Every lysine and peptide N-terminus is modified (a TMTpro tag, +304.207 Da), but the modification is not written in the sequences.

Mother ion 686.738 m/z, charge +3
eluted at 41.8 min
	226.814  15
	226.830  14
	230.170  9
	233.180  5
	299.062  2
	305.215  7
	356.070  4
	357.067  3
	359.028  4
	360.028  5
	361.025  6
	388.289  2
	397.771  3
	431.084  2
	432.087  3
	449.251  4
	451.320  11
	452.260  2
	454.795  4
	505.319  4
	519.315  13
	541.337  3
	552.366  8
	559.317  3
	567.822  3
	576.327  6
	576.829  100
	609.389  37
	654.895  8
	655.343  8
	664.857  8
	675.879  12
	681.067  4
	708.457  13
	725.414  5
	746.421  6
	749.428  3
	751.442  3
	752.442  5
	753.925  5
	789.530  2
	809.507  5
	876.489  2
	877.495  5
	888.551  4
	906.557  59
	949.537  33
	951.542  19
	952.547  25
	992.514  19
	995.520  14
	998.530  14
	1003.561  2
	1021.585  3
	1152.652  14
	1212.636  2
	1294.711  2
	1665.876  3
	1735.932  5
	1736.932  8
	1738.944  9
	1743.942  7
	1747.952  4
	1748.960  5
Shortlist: {"GKNEDPTVGTK": "near certain"}
PTMs: only the fixed ones; Formula: C71[13C]21H155N17[15N]6O28; Theoretical neutral mass: 2057.1939 Da; Intensity explained: 49%; Cleavages seen: 9 of 10; Organism: Bdellovibrio bacteriovorus
Peak annotations:
b5^2: 576.829
y6: 906.557
y3: 609.389
b5: 1152.652
y4: 708.457
b4^2: 519.315
b7^2: 675.879
y1: 451.320
y2: 552.366
cleaved tag: 305.215
b9^2: 753.925
b8^2: 725.414
y5: 809.507
precursor-NH3^3: 681.067
y6-H2O: 888.551
b3^2: 454.795
y7: 1021.585
b5-H2O^2: 567.822
b2^2: 397.771

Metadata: Protease used: trypsin. MS/MS acquired on Orbitrap Fusion Lumos.